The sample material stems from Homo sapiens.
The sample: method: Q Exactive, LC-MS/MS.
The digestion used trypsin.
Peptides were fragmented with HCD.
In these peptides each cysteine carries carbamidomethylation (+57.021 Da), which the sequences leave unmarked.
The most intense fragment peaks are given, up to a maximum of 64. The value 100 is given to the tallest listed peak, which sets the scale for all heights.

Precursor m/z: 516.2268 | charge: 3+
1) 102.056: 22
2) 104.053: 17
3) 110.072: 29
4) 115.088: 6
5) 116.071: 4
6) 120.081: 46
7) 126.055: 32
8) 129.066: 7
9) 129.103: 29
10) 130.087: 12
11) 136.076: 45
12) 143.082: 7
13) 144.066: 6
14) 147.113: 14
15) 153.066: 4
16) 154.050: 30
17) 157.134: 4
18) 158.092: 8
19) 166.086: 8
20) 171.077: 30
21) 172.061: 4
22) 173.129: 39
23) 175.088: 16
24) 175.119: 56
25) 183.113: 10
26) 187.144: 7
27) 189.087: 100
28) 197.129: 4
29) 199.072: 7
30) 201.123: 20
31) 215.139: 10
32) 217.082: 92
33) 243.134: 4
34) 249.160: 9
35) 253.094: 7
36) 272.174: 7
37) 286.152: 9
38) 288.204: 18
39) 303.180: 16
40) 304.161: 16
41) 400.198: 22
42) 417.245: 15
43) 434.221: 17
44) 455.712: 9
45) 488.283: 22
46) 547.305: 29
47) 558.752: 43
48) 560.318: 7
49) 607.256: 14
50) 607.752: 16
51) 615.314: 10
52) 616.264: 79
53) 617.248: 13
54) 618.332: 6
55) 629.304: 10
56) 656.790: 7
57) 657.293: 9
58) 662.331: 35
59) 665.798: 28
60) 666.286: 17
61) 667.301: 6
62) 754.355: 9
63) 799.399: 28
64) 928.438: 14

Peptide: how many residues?
Its length is 13 residues.

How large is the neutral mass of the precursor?
In daltons, 1545.659, from (m/z − 1.00728) × 3.

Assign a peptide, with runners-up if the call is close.
SEVN(deam)GMEHDLMQR (prob. 99%)

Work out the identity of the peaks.
102.056 -> immonium E, 104.053 -> immonium M, 110.072 -> immonium H, 158.092 -> y_1-17, 175.119 -> y_1, 189.087 -> a_2, 199.072 -> b_2-18, 217.082 -> b_2, 253.094 -> internal HD, 286.152 -> y_2-17, 303.180 -> y_2, 400.198 -> y_6^2+, 434.221 -> y_3, 455.712 -> y_7-18^2+, 547.305 -> y_4, 558.752 -> y_9^2+, 607.256 -> y_10-18^2+, 607.752 -> y_10-17^2+, 616.264 -> y_10^2+, 656.790 -> y_11-18^2+, 657.293 -> y_11-17^2+, 662.331 -> y_5, 665.798 -> y_11^2+, 799.399 -> y_6, 928.438 -> y_7

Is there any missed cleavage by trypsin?
It has none.